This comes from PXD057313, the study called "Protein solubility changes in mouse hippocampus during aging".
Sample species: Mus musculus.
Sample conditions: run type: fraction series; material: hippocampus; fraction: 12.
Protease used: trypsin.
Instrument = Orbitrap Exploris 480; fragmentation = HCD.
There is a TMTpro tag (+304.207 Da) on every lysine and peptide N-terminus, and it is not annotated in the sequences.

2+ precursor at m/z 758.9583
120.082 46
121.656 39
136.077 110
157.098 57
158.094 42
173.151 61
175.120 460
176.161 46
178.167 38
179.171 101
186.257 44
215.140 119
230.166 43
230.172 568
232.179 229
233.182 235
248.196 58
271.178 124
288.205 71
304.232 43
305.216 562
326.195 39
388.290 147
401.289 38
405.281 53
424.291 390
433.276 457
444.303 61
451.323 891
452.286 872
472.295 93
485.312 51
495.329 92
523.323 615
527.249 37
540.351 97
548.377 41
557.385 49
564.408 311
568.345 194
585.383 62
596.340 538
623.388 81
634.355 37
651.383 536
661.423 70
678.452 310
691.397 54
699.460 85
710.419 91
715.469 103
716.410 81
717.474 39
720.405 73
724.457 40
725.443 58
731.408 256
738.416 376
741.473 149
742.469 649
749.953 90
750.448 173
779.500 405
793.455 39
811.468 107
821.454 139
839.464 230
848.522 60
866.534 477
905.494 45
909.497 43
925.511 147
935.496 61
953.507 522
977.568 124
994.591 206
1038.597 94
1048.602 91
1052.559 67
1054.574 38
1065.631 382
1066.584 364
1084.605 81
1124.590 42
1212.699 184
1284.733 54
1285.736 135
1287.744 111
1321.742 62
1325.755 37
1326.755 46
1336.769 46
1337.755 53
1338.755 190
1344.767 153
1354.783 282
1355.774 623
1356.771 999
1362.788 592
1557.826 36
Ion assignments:
- 451.323: y1 +K
- 564.408: y2 +L
- 678.452: y3 +N
- 779.500: y4 +T
- 866.534: y5 +S
- 994.591: y6 +Q
- 1065.631: y7 +A
- 452.286: b1 +F
- 523.323: b2 +A
- 651.383: b3 +Q
- 738.416: b4 +S
- 839.464: b5 +T
- 953.507: b6 +N
- 1066.584: b7 +L
- 661.423: y3-NH3
- 848.522: y5-H2O
- 977.568: y6-NH3
- 1048.602: y7-NH3
- 634.355: b3-NH3
- 720.405: b4-H2O
- 821.454: b5-H2O
- 935.496: b6-H2O
- 424.291: a1
- 495.329: a2
- 623.388: a3
- 710.419: a4
- 811.468: a5
- 925.511: a6
- 1038.597: a7
- 749.953: prec-H2O 2+
- 750.448: prec-NH3 2+
- 120.082: imm F
- 305.216: whole tag
Candidate sequences:
* FAQSTNLK (confidence 0.99)
Modifications: only the fixed ones; Elemental formula: C56[13C]14H115N13[15N]4O19; Calculated mass: 1515.8906 Da; Precursor mass error: +7.5 ppm; Explained intensity: 48%; Backbone bonds with an ion: 7 of 7; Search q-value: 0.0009